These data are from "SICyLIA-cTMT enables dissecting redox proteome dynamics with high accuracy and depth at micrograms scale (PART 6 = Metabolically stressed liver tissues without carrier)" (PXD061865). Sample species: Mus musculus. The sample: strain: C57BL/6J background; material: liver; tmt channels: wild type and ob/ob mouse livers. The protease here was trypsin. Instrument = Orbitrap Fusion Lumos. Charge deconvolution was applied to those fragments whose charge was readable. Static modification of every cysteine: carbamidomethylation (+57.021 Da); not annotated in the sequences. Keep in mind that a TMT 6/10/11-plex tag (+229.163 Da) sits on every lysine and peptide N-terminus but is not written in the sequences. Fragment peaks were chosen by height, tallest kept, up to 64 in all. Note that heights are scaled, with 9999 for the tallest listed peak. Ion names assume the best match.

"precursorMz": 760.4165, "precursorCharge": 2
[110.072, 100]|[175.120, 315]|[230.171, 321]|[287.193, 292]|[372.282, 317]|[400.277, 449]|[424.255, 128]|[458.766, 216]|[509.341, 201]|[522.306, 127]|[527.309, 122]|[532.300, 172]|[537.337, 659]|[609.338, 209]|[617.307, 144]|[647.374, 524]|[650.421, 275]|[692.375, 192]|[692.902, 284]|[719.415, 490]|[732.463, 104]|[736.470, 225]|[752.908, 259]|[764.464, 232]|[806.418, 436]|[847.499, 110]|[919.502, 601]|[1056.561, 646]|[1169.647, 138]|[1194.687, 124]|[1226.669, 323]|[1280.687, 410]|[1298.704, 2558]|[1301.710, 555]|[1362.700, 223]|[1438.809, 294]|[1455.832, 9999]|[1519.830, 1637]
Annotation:
mz,ion
175.120,y1
522.306,y4
609.338,y5
287.193,b1
400.277,b2
537.337,b3
650.421,b4
764.464,b5
692.375,y6-CH4SO
806.418,y7-CH4SO
919.502,y8-CH4SO
1056.561,y9-CH4SO
1169.647,y10-CH4SO
847.499,b6-CH4SO
1194.687,b9-CH4SO
372.282,a2
509.341,a3
736.470,a5
1519.830,prec
110.072,Imm-H
230.171,intact tag
Suggested sequence: GLHLNM[Oxidation]SFISR (fairly confident)
Formula: C64[13C]4H111N18[15N]O18S
Precursor mass error: +0.3 ppm
Neutral mass: 1518.818 Da
Order taken from the database: F8-S10